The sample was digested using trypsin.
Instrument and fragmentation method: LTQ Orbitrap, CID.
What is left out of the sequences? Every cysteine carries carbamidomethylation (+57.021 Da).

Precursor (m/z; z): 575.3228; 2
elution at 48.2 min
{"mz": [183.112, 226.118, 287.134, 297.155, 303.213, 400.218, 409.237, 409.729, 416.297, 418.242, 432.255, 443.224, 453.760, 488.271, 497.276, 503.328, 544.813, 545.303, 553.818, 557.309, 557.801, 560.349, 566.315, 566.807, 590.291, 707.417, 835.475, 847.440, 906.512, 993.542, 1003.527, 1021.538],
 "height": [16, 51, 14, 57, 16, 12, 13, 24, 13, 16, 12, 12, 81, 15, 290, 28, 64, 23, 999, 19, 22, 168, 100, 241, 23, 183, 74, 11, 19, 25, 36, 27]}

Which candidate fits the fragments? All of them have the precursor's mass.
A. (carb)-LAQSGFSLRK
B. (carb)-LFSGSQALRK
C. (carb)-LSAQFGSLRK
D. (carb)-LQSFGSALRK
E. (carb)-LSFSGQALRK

(C)

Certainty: highly likely, 90%
Labelled peaks:
y2 303.213
y3 416.297
y4 503.328
y5 560.349
y6 707.417
y7 835.475
y7 2+ 418.242
y8 906.512
y8 2+ 453.760
y9 993.542
y9 2+ 497.276
b4 443.224
b5 590.291
b9 1003.527
y7-H2O 2+ 409.237
y7-NH3 2+ 409.729
y9-H2O 2+ 488.271
b2-H2O 226.118
b3-H2O 297.155
parent-H2O 2+ 566.315
parent-NH3 2+ 566.807
internal SAQ 287.134